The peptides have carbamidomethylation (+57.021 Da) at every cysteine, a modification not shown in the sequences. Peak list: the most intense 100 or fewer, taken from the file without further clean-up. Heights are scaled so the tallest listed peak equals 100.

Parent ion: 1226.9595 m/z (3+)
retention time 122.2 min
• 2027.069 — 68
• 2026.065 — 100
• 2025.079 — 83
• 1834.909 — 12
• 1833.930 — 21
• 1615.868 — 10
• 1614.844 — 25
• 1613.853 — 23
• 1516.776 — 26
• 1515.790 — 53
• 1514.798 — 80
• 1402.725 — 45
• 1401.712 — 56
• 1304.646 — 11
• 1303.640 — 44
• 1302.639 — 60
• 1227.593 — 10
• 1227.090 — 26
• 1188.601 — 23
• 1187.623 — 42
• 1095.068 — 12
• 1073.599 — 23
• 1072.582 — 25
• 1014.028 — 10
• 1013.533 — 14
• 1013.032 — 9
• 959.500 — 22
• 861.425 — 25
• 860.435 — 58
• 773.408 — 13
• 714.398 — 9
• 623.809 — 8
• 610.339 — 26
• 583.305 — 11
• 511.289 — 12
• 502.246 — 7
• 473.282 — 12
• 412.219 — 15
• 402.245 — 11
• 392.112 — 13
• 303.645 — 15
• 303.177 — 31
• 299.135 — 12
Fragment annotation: y3 at 303.177, y4 at 402.245, y5 at 473.282, y6 at 610.339, y7 at 773.408, y8 at 860.435, y9 at 959.500, y10 at 1072.582, y11 at 1187.623, y12 at 1302.639, y13 at 1401.712, y14 at 1514.798, y15 at 1613.853, y19 at 2025.079, y19++ at 1013.032, b7 at 714.398, b6-H2O at 583.305, internal PSN at 299.135, internal DEM(+15.99) at 392.112, internal PSNL at 412.219, internal PSNLV at 511.289, y19++ M+1 at 1013.533, y19++ M+2 at 1014.028, y12 M+1 at 1303.640, y12 M+2 at 1304.646, y13 M+1 at 1402.725, y14 M+1 at 1515.790, y15 M+1 at 1614.844
Potential peptides:
* VITETGLTTADEM(+15.99)LYPSNLVLVDDLVSYHAVGAR, probability 90%
Chemical formula: C162H260N40O55S; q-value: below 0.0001; Source protein: Phospho-2-dehydro-3-deoxyheptonate aldolase (IGS65_009270, A0AAX1K274); Taxon: Streptococcus mutans; Order not fixed by the main ion series: V1-L7, T8-Y15, P16-L19, G32-R34

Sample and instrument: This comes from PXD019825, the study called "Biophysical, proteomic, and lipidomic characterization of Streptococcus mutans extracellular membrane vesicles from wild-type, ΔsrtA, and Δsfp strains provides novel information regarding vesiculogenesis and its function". Sample organism: Streptococcus mutans serotype C. Sample details: material: cytoplasmic membrane; medium: Terleckyj defined medium; genotype: sfp deletion. The sample was digested using trypsin. The spectra were recorded on Q Exactive HF.